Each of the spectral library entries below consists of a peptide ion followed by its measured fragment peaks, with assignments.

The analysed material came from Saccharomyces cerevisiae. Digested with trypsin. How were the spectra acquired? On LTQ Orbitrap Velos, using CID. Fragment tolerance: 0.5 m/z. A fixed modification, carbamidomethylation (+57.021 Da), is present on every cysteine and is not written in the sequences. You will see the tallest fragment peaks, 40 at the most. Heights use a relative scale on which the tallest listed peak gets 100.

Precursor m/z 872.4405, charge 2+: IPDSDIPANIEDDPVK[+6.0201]
267.29; 5
310.22; 5
338.31; 29
349.30; 8 y3+
366.42; 8
397.32; 4
409.33; 20
415.22; 17
437.39; 68
446.35; 11 y4-H2O+
464.36; 6 y4+
500.29; 8 a5+
508.36; 46
510.38; 10 b5-H2O+
528.25; 21 b5+
529.32; 8 b5+ M+1
536.36; 6
579.32; 6 y5+
613.38; 12 a6+
614.53; 7
623.41; 4 b6-H2O+
641.35; 15 b6+
642.49; 6 b6+ M+1
646.54; 7
708.47; 6 y6+
755.51; 5
807.19; 5 y15-H2O++
816.20; 11 y15++
817.08; 5
821.66; 4 y7+
828.61; 4
837.50; 4
1006.61; 4 y9+
1103.71; 100 y10+
1104.71; 48 y10+ M+1
1105.73; 12
1216.83; 10 y11+
1217.80; 6 y11+ M+1
1280.59; 4 b12+
1533.86; 4 y14+
Confidence: confident

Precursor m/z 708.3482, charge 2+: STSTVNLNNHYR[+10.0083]
341.20; 11
348.28; 25 y2+
349.28; 6
359.29; 10 b4-H2O+
422.33; 12
440.34; 12
458.21; 8 b5-H2O+
485.27; 21 y3+
520.43; 11 y8++
554.38; 6
562.40; 7
570.95; 14 y9++
596.48; 18
597.36; 13
599.30; 29 y4+
605.62; 16 y10-H2O++
614.48; 60 y10++
650.40; 7
664.70; 10
668.60; 13
672.73; 9
673.50; 8
677.76; 7
678.39; 7
679.38; 7
682.06; 13
713.42; 32 y5+
714.44; 8 y5+ M+1
826.52; 38 y6+
827.52; 14 y6+ M+1
912.45; 7
923.55; 14 y7-NH3+
939.64; 9
940.58; 100 y7+
941.59; 44 y7+ M+1
1039.57; 17 y8+
1040.65; 6
1068.67; 7 b10+
1140.63; 8 y9+
1227.79; 7 y10+
Confidence: confident